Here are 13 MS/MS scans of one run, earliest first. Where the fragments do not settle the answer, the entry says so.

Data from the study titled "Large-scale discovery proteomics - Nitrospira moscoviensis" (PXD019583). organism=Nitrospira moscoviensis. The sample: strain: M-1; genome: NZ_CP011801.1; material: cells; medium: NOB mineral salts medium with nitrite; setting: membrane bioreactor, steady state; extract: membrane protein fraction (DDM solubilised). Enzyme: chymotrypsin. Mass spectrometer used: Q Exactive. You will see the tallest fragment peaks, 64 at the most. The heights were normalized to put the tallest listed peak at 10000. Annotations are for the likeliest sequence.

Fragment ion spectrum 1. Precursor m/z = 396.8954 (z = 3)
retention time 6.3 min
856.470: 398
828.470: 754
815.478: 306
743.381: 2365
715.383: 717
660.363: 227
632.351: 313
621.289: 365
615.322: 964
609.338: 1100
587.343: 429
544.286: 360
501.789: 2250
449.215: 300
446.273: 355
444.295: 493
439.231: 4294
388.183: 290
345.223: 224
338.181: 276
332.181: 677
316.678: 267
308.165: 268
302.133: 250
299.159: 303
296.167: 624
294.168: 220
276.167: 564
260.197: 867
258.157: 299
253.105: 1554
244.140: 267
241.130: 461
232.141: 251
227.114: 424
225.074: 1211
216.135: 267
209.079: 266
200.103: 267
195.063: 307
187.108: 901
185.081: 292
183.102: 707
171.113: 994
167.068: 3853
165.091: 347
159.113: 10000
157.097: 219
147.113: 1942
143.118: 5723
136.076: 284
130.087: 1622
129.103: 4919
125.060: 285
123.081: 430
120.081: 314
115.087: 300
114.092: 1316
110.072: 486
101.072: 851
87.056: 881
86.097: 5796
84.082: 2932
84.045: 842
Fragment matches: 147.113 (y1 +K) | 260.197 (y2 +I) | 660.363 (y7) | 501.789 (y10++ +SRV) | 187.108 (b2 +SV) | 129.103 (y1-H2O) | 130.087 (y1-NH3) | 159.113 (a2) | 84.045 (Q-NH3 immonium) | 84.082 (K-NH3 immonium) | 86.097 (L/I immonium) | 101.072 (Q immonium)
Possible peptides: {"SVSRVGGSAQIK": 0.85}
Share of listed intensity explained: 46%
Source protein: ATP synthase subunit alpha (atpA, A0A0K2G725)
Protein's organism: Nitrospira moscoviensis
Order not shown by the fragments: S1-V2, S3-V5, G6-Q10

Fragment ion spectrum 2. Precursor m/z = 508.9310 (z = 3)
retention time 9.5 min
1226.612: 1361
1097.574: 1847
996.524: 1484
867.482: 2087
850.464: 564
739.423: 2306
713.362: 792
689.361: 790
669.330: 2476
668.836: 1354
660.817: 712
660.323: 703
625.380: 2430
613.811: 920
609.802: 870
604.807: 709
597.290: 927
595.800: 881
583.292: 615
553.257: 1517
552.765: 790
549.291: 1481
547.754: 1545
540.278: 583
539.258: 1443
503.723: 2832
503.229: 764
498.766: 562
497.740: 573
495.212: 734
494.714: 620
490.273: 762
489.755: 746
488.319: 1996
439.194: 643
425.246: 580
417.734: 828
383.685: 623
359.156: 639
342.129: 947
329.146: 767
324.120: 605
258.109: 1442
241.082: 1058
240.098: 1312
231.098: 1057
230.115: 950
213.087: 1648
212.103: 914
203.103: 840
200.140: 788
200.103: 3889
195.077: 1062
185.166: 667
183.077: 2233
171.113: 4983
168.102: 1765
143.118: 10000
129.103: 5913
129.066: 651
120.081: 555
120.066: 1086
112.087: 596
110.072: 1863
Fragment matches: 120.066 (y1 +T) | 488.319 (y4 +RVI) | 625.380 (y5 +H) | 739.423 (y6 +N) | 867.482 (y7 +Q) | 996.524 (y8 +E) | 498.766 (y8++) | 1097.574 (y9 +T) | 549.291 (y9++) | 1226.612 (y10 +E) | 613.811 (y10++) | 713.362 (y12++ +AQ) | 171.113 (b2 +VA) | 597.290 (b10++) | 604.807 (y10-H2O++) | 668.836 (y11-H2O++) | 669.330 (y11-NH3++) | 143.118 (a2) | 200.103 (AQ internal) | 203.103 (ET-CO internal) | 213.087 (ET-H2O internal) | 230.115 (QE-CO internal) | 231.098 (ET internal) | 240.098 (QE-H2O internal) | 258.109 (QE internal) | 329.146 (AQE internal) | 359.156 (QET internal) | 110.072 (H immonium) | 112.087 (R-NH3 immonium)
Possible peptides: {"VAQETEQNHRVIT": 0.99}
Share of listed intensity explained: 59%
Source protein: Uncharacterized protein (NITMOv2_4475, A0A0K2GIZ3)
Protein's organism: Nitrospira moscoviensis
Order not shown by the fragments: V11-I12

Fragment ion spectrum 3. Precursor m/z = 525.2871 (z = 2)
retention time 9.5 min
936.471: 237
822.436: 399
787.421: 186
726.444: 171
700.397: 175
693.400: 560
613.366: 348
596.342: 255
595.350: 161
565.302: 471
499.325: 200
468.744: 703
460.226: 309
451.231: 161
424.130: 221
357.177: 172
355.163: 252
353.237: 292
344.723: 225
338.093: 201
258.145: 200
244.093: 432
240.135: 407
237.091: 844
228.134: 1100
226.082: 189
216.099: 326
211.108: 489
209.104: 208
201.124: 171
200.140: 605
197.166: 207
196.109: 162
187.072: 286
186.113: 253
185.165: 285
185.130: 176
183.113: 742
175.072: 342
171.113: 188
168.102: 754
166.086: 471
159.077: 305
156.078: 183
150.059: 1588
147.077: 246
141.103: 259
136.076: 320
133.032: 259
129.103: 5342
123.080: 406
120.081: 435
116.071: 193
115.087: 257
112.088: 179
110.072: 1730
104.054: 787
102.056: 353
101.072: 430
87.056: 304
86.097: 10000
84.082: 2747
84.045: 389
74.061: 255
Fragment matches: 150.059 (y1 +M) | 237.091 (y2 +S) | 565.302 (y5 +KIS) | 693.400 (y6 +K) | 822.436 (y7 +E) | 936.471 (y8 +N) | 468.744 (y8++) | 228.134 (b2 +IN) | 357.177 (b3 +E) | 613.366 (b5 +KK) | 726.444 (b6 +I) | 460.226 (y8-NH3++) | 211.108 (b2-NH3) | 595.350 (b5-H2O) | 596.342 (b5-NH3) | 200.140 (a2) | 147.077 (SS-CO internal) | 175.072 (SS internal) | 183.113 (IS-H2O internal) | 201.124 (IS internal) | 216.099 (NE-CO internal) | 226.082 (NE-H2O internal) | 240.135 (EK-H2O internal) | 244.093 (NE internal) | 258.145 (EK internal) | 499.325 (EKKI internal) | 84.045 (E-H2O immonium) | 84.082 (K-NH3 immonium) | 86.097 (L/I immonium) | 87.056 (N immonium) | 102.056 (E immonium) | 104.054 (M immonium)
Possible peptides: {"INEKKISSM": 0.99}
Share of listed intensity explained: 63%
Source protein: Chaperonin GroEL (groEL, A0A0K2G9S5)
Protein's organism: Nitrospira moscoviensis
Order not shown by the fragments: none

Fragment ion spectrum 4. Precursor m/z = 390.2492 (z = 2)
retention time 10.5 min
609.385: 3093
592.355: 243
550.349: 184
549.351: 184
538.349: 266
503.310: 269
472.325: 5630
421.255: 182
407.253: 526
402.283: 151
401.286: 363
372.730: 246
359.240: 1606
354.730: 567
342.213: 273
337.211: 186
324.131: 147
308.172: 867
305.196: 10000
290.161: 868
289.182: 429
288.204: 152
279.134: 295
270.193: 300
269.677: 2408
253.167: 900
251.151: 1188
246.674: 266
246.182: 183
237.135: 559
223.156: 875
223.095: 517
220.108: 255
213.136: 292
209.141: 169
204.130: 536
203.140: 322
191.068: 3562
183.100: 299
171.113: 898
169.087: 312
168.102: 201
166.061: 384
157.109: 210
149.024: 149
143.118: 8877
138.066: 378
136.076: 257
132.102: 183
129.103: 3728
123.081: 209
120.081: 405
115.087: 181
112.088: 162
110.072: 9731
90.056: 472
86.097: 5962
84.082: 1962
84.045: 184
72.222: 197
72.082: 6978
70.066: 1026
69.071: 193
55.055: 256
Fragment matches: 90.056 (y1 +A) | 203.140 (y2 +L) | 359.240 (y3 +R) | 472.325 (y4 +L) | 609.385 (y5 +H) | 305.196 (y5++) | 354.730 (y6++ +V) | 171.113 (b2 +AV) | 308.172 (b3 +H) | 421.255 (b4 +L) | 289.182 (b5++ +R) | 342.213 (y3-NH3) | 592.355 (y5-NH3) | 290.161 (b3-H2O) | 337.211 (b6-NH3++) | 143.118 (a2) | 209.141 (VH-CO internal) | 223.156 (HL-CO internal) | 237.135 (VH internal) | 251.151 (HL internal) | 270.193 (LR internal) | 407.253 (HLR internal) | 72.082 (V immonium) | 86.097 (L/I immonium) | 110.072 (H immonium) | 112.088 (R-NH3 immonium)
Possible peptides: {"AVHLRLA": 0.99}
Share of listed intensity explained: 74%
Source protein: Small ribosomal subunit protein bS16 (rpsP, A0A0K2GGK0)
Protein's organism: Nitrospira moscoviensis
Order not shown by the fragments: none

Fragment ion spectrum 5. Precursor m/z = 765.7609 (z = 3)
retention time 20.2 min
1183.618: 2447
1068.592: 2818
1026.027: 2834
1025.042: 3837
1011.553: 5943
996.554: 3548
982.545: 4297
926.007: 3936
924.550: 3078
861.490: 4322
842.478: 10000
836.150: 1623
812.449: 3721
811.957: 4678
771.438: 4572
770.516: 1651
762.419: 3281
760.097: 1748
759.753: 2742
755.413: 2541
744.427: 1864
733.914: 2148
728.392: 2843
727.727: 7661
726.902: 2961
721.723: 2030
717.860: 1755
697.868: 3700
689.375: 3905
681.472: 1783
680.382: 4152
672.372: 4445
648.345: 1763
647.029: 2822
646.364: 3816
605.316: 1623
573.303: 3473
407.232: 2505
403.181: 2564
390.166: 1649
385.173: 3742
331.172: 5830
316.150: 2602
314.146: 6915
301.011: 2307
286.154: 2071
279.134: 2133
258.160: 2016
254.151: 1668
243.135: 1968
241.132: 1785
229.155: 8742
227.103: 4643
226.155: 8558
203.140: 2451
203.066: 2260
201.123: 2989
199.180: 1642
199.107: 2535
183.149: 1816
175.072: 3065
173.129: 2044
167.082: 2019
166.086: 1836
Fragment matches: 229.155 (y2 +PL) | 726.902 (y13++) | 762.419 (y14++ +A) | 811.957 (y15++ +V) | 861.490 (y16++ +V) | 926.007 (y17++ +E) | 982.545 (y18++ +I) | 175.072 (b2 +SS) | 331.172 (b3 +R) | 573.303 (b5 +IE) | 672.372 (b6 +V) | 771.438 (b7 +V) | 842.478 (b8 +A) | 996.554 (b10 +PG) | 733.914 (b14++) | 1068.592 (y9-NH3) | 314.146 (b3-NH3) | 1025.042 (b19-NH3++) | 759.753 (precursor-NH3+++) | 199.107 (EP-CO internal) | 227.103 (EP internal) | 243.135 (IE internal) | 254.151 (PGV internal) | 286.154 (RE internal)
Possible peptides: {"SSRIEVVAPGVNTRQSVREPL at M+1": 0.99}
Share of listed intensity explained: 47%
Source protein: ATP synthase subunit alpha (atpA, A0A0K2G725)
Protein's organism: Nitrospira moscoviensis
Order not shown by the fragments: P9-G10, V11-R14, Q15-E19, P20-L21

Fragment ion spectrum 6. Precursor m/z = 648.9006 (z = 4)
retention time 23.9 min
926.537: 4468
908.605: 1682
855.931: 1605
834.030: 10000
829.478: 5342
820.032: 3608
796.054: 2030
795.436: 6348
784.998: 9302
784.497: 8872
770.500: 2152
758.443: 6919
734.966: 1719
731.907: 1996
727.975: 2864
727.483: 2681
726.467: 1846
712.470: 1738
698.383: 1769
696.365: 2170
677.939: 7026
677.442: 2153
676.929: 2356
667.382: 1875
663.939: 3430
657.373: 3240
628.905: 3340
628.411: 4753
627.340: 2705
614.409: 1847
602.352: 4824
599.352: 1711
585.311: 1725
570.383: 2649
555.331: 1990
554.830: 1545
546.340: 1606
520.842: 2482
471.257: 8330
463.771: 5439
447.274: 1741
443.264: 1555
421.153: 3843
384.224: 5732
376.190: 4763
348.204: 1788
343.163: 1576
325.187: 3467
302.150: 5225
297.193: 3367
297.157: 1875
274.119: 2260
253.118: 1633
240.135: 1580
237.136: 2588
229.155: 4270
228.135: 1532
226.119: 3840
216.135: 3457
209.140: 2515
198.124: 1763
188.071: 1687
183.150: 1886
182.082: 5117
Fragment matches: 602.352 (y6) | 758.443 (y8 +GV) | 829.478 (y9 +A) | 926.537 (y10 +P) | 463.771 (y10++) | 216.135 (b2 +SK) | 908.605 (b8) | 628.411 (b11++ +PIH) | 677.939 (b12++ +V) | 784.497 (b15++ +VGG) | 834.030 (b16++ +V) | 198.124 (b2-H2O) | 226.119 (PAG internal) | 228.135 (AGV internal) | 325.187 (GVPA internal) | 343.163 (EGGV internal) | 348.204 (PIH internal) | 447.274 (VPIH internal) | 546.340 (PIHVV internal) | 784.998 (b15++ isotope)
Possible peptides: {"SKPIRVKVPIHVVGGVPAGVKEGGVL": 0.90}
Share of listed intensity explained: 42%
Source protein: Large ribosomal subunit protein bL25 (rplY, A0A0K2G7Z5)
Protein's organism: Nitrospira moscoviensis
Order not shown by the fragments: S1-K2, P3-V8, P9-H11, V13-G15, G19-V20, K21-L26

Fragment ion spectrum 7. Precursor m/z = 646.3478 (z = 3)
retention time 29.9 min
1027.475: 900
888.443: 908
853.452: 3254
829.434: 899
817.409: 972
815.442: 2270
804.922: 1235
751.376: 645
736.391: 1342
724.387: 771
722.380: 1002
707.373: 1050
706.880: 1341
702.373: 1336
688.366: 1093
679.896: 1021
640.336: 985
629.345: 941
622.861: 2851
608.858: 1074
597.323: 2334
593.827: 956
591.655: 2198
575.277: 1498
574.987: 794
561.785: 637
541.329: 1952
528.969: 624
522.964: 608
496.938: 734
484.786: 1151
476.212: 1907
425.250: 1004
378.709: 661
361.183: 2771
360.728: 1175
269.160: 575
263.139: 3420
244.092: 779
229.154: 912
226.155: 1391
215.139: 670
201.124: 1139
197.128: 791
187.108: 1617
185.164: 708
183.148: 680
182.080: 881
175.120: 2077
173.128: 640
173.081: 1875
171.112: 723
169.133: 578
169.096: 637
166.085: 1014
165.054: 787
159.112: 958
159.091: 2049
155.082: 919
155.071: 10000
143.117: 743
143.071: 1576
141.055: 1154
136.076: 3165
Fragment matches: nothing assigned
Possible peptides: no reliable match

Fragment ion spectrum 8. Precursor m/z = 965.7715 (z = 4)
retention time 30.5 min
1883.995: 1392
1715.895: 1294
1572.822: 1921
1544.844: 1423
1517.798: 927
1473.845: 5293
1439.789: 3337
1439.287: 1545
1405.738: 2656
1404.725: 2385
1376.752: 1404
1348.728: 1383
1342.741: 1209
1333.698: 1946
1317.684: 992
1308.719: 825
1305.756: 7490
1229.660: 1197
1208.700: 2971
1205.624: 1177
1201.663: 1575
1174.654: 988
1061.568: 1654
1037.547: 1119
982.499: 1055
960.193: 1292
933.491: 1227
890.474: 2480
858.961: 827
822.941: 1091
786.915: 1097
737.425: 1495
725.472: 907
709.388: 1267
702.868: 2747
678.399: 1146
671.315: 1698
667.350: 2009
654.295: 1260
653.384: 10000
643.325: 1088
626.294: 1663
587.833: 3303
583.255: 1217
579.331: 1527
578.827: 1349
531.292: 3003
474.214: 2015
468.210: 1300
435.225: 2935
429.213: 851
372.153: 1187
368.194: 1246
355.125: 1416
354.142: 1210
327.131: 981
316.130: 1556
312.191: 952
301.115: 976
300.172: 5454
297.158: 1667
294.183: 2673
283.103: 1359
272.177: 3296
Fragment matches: 725.472 (y6) | 1208.700 (y11) | 1305.756 (y12 +P) | 653.384 (y12++) | 1473.845 (y14 +PA) | 737.425 (y14++) | 1439.287 (y27++) | 300.172 (b2 +LW) | 429.213 (b3 +E) | 671.315 (b6 +NGA) | 982.499 (b9 +PTL) | 1404.725 (b13) | 1205.624 (b34+++) | 583.255 (b5-NH3) | 654.295 (b6-NH3) | 1317.684 (b25-NH3++) | 272.177 (a2) | 643.325 (a6) | 283.103 (ENG-H2O internal) | 294.183 (PPV internal) | 297.158 (PAQ internal) | 301.115 (ENG internal) | 312.191 (PTL internal) | 316.130 (WE internal) | 368.194 (PAQA internal) | 372.153 (ENGA internal) | 678.399 (PPVERV internal) | 1405.738 (b13 isotope) | 1439.789 (y27++ isotope)
Possible peptides: {"LWENGAPTLPPVERVPDFPAQAPAPPGETVKSHKIL at M+1": 0.90}
Share of listed intensity explained: 56%
Source protein: Putative Outer membrane efflux protein (NITMOv2_4293, A0A0K2GI97)
Protein's organism: Nitrospira moscoviensis
Order not shown by the fragments: L1-W2, N4-A6, P7-L9, P10-E13, R14-A22, P23-A24, P26-V30, K31-K34

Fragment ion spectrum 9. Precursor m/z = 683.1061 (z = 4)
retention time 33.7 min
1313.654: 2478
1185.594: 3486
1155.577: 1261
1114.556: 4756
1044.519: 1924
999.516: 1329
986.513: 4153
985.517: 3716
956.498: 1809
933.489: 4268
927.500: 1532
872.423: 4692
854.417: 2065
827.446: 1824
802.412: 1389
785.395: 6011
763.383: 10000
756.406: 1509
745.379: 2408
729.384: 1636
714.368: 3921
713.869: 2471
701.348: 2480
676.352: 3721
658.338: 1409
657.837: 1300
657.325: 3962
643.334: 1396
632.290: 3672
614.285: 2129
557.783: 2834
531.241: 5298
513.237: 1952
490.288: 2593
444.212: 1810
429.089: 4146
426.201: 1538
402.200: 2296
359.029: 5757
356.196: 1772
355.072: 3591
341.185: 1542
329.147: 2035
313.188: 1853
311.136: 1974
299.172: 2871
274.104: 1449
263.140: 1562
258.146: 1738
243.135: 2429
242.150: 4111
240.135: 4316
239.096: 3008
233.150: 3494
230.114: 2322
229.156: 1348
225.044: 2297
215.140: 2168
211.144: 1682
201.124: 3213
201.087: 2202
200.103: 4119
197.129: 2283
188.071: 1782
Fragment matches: 233.150 (y2 +TL) | 490.288 (y4 +KE) | 676.352 (y6 +GE) | 763.383 (y7 +S) | 933.489 (y9 +GI) | 230.114 (b3 +SAA) | 785.395 (b8) | 872.423 (b9 +S) | 985.517 (b10 +L) | 1114.556 (b11 +E) | 557.783 (b11++) | 1185.594 (b12 +A) | 1313.654 (b13 +Q) | 657.325 (b13++) | 713.869 (b14++ +L) | 215.140 (y2-H2O) | 658.338 (y6-H2O) | 745.379 (y7-H2O) | 1044.519 (y10-H2O) | 643.334 (y13-H2O++) | 999.516 (y20-H2O++) | 854.417 (b9-H2O) | 200.103 (AQ internal) | 201.087 (AE internal) | 201.124 (SL internal) | 240.135 (EK-H2O internal) | 242.150 (QL internal) | 243.135 (LE internal) | 258.146 (EK internal) | 274.104 (SGE internal) | 311.136 (AEQ-H2O internal) | 313.188 (AQL internal) | 329.147 (AEQ internal) | 402.200 (SGEK internal) | 444.212 (GEKE internal) | 714.368 (b14++ isotope) | 986.513 (b10 isotope)
Possible peptides: {"SAAEQRAASLEAQLAGLQ[Deamidated]GISGEKETL": 0.80, "SAAEQRAASLEAQLAGLQGISGEKETL at M+1": 0.05}
Source protein: Putative Outer membrane protein, OmpA/MotB family (NITMOv2_0198, A0A0K2G6R5)
Protein's organism: Nitrospira moscoviensis

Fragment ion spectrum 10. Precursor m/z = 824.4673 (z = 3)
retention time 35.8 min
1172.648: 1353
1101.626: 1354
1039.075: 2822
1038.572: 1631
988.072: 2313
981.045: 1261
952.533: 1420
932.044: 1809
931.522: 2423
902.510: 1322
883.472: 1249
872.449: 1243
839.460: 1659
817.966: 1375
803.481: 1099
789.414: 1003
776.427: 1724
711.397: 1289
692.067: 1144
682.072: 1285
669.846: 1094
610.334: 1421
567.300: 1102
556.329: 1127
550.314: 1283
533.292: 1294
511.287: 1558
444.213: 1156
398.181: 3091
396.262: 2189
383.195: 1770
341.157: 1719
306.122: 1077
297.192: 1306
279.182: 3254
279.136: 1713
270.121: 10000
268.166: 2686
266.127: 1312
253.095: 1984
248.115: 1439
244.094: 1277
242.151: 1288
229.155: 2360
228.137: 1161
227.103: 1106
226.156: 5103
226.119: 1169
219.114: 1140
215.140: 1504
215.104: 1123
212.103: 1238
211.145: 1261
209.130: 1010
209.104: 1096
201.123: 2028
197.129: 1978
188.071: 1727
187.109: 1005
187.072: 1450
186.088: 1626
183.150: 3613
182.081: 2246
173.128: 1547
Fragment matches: 270.121 (y2 +HN) | 341.157 (y3 +A) | 398.181 (y4 +G) | 610.334 (y6 +LV) | 981.045 (y21++) | 1038.572 (y22++ +D) | 226.156 (b2 +KP) | 297.192 (b3 +A) | 396.262 (b4 +V) | 511.287 (b5 +D) | 839.460 (b9) | 952.533 (b10 +I) | 931.522 (b20++) | 988.072 (b21++ +L) | 1101.626 (b24++ +VGA) | 253.095 (y2-NH3) | 209.130 (b2-NH3) | 279.182 (b3-H2O) | 186.088 (AGG internal) | 228.137 (GAV internal) | 242.151 (IAG internal) | 266.127 (GAH internal) | 268.166 (PAV internal) | 383.195 (PAVD internal) | 1039.075 (y22++ isotope)
Possible peptides: {"KPAVDGTGIIAGGAVRAVVELVGAHN": 0.90}
Share of listed intensity explained: 51%
Source protein: Small ribosomal subunit protein uS5 (rpsE, A0A0K2G9K2)
Protein's organism: Nitrospira moscoviensis
Order not shown by the fragments: K1-P2, G6-I9, A11-E20, H25-N26

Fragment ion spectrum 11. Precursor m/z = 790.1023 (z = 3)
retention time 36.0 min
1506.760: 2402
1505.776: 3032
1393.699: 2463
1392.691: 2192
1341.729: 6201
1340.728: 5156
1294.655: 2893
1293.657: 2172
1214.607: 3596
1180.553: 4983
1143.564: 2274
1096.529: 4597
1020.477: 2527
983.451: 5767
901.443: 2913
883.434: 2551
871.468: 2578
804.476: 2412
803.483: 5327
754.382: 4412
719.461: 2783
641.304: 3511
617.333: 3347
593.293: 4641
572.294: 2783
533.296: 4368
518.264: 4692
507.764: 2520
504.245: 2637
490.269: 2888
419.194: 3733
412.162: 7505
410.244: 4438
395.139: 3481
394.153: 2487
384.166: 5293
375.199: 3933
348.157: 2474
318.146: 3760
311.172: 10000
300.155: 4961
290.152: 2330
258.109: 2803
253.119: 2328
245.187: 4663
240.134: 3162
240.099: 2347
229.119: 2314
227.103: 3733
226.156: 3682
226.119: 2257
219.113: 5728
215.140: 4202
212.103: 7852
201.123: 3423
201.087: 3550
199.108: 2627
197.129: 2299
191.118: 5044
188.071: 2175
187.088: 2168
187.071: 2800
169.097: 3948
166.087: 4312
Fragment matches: 245.187 (y2 +IL) | 1340.728 (y12) | 219.113 (b2 +AF) | 290.152 (b3 +A) | 419.194 (b4 +E) | 518.264 (b5 +V) | 617.333 (b6 +V) | 191.118 (a2) | 490.269 (a5) | 1341.729 (y12 isotope)
Possible peptides: {"AFAEVVPNVVPNNEERTAAIIL at M+2": 0.90}
Share of listed intensity explained: 19%
Source protein: Outer membrane protein assembly factor BamA (NITMOv2_3540, A0A0K2GH52)
Protein's organism: Nitrospira moscoviensis
Order not shown by the fragments: A1-F2, P7-V10, P11-I20

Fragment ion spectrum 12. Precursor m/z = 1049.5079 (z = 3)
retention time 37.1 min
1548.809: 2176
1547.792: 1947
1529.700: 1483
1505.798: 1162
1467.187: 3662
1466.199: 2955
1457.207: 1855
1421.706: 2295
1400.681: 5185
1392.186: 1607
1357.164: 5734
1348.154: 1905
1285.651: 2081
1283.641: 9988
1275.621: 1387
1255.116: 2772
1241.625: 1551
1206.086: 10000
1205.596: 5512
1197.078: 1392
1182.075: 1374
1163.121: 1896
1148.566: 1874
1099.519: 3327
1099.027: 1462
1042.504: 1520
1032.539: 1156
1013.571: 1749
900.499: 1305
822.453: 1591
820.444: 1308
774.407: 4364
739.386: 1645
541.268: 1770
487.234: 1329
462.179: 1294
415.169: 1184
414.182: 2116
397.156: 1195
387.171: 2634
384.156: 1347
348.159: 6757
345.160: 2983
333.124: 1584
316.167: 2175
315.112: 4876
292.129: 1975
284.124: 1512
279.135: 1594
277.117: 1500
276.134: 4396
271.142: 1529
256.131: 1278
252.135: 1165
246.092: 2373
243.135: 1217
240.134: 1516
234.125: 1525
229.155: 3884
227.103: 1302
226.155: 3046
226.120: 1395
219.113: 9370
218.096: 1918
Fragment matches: 276.134 (y2 +AW) | 1547.792 (y14) | 774.407 (y14++) | 1099.027 (y20++) | 1148.566 (y21++ +V) | 1205.596 (y22++ +N) | 1255.116 (y23++ +V) | 1283.641 (y24++ +G) | 1357.164 (y25++ +F) | 1400.681 (y26++ +S) | 1466.199 (y27++ +M) | 345.160 (b3 +VNM) | 1197.078 (y22-NH3++) | 1348.154 (y25-H2O++) | 1457.207 (y27-H2O++) | 414.182 (b4-H2O) | 415.169 (b4-NH3) | 271.142 (GVN internal) | 292.129 (SFG internal) | 315.112 (NMS-H2O internal) | 333.124 (NMS internal) | 1099.519 (y20++ isotope)
Possible peptides: {"VNMSFGVNVNSFGEDRGVGRISPSNTFAW at M+2": 0.90}
Share of listed intensity explained: 43%
Source protein: Outer membrane protein beta-barrel domain-containing protein (NITMOv2_0306, A0A0K2G798)
Protein's organism: Nitrospira moscoviensis
Order not shown by the fragments: V1-N2, N10-D15, R16-F27, A28-W29

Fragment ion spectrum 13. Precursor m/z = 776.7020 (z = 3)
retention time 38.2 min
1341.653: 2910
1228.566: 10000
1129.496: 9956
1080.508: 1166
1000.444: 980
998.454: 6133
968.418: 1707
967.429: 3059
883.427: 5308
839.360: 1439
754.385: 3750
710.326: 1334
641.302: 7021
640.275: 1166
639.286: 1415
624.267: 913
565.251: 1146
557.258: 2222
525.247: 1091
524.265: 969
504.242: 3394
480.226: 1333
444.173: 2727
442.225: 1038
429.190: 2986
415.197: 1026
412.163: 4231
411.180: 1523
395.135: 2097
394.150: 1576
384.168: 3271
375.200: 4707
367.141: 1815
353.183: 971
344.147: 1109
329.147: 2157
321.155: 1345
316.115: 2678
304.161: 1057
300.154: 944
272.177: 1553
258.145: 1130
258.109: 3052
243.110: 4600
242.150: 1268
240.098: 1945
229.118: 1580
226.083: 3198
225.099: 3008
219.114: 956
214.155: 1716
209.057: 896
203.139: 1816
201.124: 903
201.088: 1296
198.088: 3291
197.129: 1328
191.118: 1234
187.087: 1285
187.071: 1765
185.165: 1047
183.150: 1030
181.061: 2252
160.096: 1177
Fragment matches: 304.161 (y2 +RE) | 375.200 (y3 +A) | 504.242 (y4 +E) | 641.302 (y5 +H) | 321.155 (y5++) | 754.385 (y6 +I) | 883.427 (y7 +E) | 998.454 (y8 +D) | 1129.496 (y9 +M) | 565.251 (y9++) | 1228.566 (y10 +V) | 1341.653 (y11 +I) | 243.110 (b2 +QN) | 429.190 (b3 +W) | 225.099 (b2-H2O) | 226.083 (b2-NH3) | 411.180 (b3-H2O) | 412.163 (b3-NH3) | 524.265 (b4-H2O) | 525.247 (b4-NH3) | 639.286 (b5-H2O) | 640.275 (b5-NH3) | 710.326 (b6-H2O) | 967.429 (b8-H2O) | 968.418 (b8-NH3) | 1080.508 (b9-H2O) | 187.071 (DA internal) | 201.088 (AE internal) | 201.124 (LD-CO internal) | 214.155 (QI-CO internal) | 229.118 (LD internal) | 240.098 (EQ-H2O internal) | 242.150 (QI internal) | 258.109 (EQ internal) | 300.154 (LDA internal) | 316.115 (DAE internal) | 329.147 (AEQ internal) | 415.197 (WLD internal) | 444.173 (DAEQ internal)
Possible peptides: {"QNWLDAEQIVMDEIHEARE at M+2": 0.99}
Share of listed intensity explained: 75%
Source protein: DUF2934 domain-containing protein (NITMOv2_3827, A0A0K2GGZ9)
Protein's organism: Nitrospira moscoviensis
Order not shown by the fragments: Q1-N2, L4-Q8, R18-E19